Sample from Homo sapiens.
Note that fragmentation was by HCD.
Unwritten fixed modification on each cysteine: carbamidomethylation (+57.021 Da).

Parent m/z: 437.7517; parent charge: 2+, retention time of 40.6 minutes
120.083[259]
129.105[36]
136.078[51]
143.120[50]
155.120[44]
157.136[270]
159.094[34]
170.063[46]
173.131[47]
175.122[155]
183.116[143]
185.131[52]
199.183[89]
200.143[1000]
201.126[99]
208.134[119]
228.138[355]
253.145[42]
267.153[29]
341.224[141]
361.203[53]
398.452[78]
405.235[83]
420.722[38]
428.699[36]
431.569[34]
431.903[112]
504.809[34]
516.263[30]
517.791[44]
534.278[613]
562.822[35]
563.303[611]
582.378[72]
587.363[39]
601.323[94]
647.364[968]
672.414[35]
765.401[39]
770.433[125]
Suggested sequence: not identified